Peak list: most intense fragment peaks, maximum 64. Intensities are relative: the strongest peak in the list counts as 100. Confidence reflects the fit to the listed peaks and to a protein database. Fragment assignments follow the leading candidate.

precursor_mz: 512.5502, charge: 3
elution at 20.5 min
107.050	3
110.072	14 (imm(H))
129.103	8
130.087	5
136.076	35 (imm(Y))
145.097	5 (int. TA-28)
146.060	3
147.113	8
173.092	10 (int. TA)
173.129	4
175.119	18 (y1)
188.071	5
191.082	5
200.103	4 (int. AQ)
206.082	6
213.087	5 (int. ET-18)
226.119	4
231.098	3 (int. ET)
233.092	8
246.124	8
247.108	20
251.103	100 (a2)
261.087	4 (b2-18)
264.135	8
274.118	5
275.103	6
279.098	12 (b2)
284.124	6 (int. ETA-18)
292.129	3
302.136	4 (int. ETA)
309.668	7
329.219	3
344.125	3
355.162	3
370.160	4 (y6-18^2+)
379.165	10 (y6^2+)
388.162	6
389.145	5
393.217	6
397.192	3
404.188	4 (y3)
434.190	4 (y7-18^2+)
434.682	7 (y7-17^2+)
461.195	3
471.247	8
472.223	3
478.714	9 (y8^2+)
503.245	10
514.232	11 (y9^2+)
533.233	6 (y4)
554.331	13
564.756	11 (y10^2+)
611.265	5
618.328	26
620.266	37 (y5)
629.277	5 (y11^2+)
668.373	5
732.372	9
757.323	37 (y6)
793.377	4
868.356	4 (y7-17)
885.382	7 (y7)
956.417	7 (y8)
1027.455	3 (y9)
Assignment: DYETAAQHSENDR [near certain]
Monoisotopic mass: 1534.6284 Da
Mass error: +0.2 ppm
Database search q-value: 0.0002
From protein: DnaJ homolog subfamily C member 3 (dnajc3a, A0A671UV41)
Protein positions: 366-378
Precursor neutral mass: 1534.629 Da

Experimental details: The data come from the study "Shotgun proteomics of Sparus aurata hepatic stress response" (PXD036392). Sampled organism(s): Sparus aurata. Sample conditions: material: liver; trial: net handling; time: 45 days. Proteolysis: trypsin. Instrument of acquisition: Q Exactive.